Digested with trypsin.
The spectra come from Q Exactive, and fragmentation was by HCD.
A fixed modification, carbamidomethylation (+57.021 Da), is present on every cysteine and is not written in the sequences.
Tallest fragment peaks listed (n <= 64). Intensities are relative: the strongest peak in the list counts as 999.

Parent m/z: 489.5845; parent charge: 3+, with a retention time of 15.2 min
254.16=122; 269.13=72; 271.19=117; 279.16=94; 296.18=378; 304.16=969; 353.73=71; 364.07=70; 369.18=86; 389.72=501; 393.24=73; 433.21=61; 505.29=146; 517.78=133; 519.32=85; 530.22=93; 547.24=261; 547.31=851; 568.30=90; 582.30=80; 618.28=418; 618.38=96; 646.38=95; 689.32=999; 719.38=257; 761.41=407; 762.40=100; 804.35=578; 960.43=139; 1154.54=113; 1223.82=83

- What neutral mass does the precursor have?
  1465.732 Da, obtained as 3 × (m/z − 1.00728).

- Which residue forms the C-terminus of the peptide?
  Residue: arginine (R).

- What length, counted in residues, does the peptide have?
  13 amino acid residues.

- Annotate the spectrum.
  - y2, 304.16
- y3, 433.21
- y4, 547.24
- y5, 618.28
- y6, 689.32
- y7, 804.35
- y9, 960.43
- y11, 1154.54
- b4 2+, 254.16
- b7 2+, 389.72
- b10 2+, 517.78
- b11 2+, 582.30
- y4-NH3, 530.22
- b2-NH3, 296.18
- b3-NH3, 393.24
- b5-NH3, 547.31
- b6-NH3, 646.38
- b7-NH3, 761.41
- PGVD internal, 369.18

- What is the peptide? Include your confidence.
  1. RRPPGVDAANEER: 90%

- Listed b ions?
  b4, b7, b10 and b11.